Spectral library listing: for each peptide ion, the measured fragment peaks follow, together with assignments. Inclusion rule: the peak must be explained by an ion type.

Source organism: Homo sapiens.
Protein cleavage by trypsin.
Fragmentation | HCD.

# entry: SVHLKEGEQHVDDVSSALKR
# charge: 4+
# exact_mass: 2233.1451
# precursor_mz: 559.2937
        m/z  intensidad  asignación
-----------------------------------
     101.07          11  immonium Q
     102.06          18  immonium E
     110.07         100  immonium H
     112.09           6 immonium R-NH3
     131.08           6 internal SA-CO
     158.09           7      y1-NH3
     159.08           7 internal SA
     159.11          47          a2
     175.12          58          y1
     187.11          13          b2
     208.65           5       y3^2+
     223.16          18 internal HL-CO
     237.13           9 internal VH
     240.13           6 internal KE-H2O
     242.19           6 internal LK
     244.17          13       y4^2+
     251.15          29 internal HL
     258.15           8 internal KE
     286.19           6      y2-NH3
     287.69          11       y5^2+
     303.21          21          y2
     306.16          22      b3-H2O
     324.17          43          b3
     330.13           6 internal VDD
     331.20          10       y6^2+
     416.30          30          y3
     437.25           9          b4
     467.19           6 internal HVDD
     487.33          31          y4
     492.24          18      b13^3+
     512.77           8      y18^4+
     513.02          10 y18^4+ isotope
     573.29          13      b10^2+
     574.37          49          y5
     613.83           6      y11^2+
     614.31           5  b11-NH3^2+
     643.38           6      y6-H2O
     661.40          55          y6
     680.33           9      b12^2+
     683.35           6      y18^3+
     728.84           5  b13-H2O^2+
     729.34           6  b13-NH3^2+
     737.85          28      b13^2+
     760.47           9          y7
     875.48           8          y8
     990.53          19          y9
    1089.58           8         y10
Conf.: very high, 99%

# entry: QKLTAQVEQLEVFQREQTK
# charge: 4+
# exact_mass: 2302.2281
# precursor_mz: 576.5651
        m/z  intensidad  asignación
-----------------------------------
     101.07          23          a1
     102.06          19  immonium E
     120.08          22   b2-H2O^2+
     129.10         100      y1-H2O
     130.09          30      y1-NH3
     147.11          37          y1
     239.15           5      b2-H2O
     240.13           9      b2-NH3
     248.16          10          y2
     353.22           7      b3-NH3
     357.18           4 internal QVE
     454.27           5      b4-NH3
     468.75          10       y7^2+
     518.28          11       y8^2+
     525.30           6      b5-NH3
     542.33           6          b5
     573.80           5   y9-H2O^2+
     582.80          13       y9^2+
     639.35          16      y10^2+
     652.38           8      b6-H2O
     653.37           9      b6-NH3
     661.35           8          y5
     670.39           7          b6
     694.36           9  y11-H2O^2+
     694.86          14  y11-NH3^2+
     703.38           8      y11^2+
     758.89           8  y12-H2O^2+
     767.89          10      y12^2+
     772.39           4      y6-NH3
     789.42           9          y6
     817.42           6      y13^2+
     919.46           7      y7-NH3
     936.49          23          y7
    1035.56          12          y8
    1164.59          10          y9
Conf.: very high, 99%